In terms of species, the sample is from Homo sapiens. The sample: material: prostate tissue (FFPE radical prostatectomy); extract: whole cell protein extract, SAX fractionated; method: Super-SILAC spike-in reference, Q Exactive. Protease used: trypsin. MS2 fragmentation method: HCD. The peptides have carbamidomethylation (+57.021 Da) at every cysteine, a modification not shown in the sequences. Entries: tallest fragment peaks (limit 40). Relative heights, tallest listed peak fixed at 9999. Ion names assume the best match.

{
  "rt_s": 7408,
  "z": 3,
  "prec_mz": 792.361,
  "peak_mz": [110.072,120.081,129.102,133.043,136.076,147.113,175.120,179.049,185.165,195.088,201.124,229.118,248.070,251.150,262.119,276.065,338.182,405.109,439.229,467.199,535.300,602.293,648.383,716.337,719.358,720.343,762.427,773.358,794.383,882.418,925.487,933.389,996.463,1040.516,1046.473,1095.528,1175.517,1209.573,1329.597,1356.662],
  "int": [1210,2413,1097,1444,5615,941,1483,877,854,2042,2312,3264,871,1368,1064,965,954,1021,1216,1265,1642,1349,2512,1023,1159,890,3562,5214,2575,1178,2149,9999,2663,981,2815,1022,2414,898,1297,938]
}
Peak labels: 933.39: y7, 136.08: Imm-Y, 773.36: y6, 762.43: b7, 1046.47: y8, 648.38: b6, 1175.52: y9, 925.49: b8, 195.09: int. HG, 535.30: b5, 175.12: y1, 133.04: Imm-C(cam), 251.15: b2, 602.29: y4, 1329.60: b11, 467.20: y7^2, 439.23: y3, 110.07: Imm-H, 716.34: y5, 405.11: int. N[Deamidated]CE, 1040.52: b9, 276.07: int. N[Deamidated]C, 338.18: y2, 248.07: int. N[Deamidated]C-CO
Matches: {"LHGLNINYN[Deamidated]CEICGNYTYR": "very strong, 99%"}
Formula: C102H151N29O33S2 | Theoretical neutral mass: 2374.0471 Da | Intensity explained: 69% | Protein match: Splicing factor 3A subunit 3 (SF3A3, Q12874) | Position in protein: 399-417 | Taxon: Homo sapiens | Precursor neutral mass: 2374.061 Da | Order taken from the database: L1-H2, G3-N5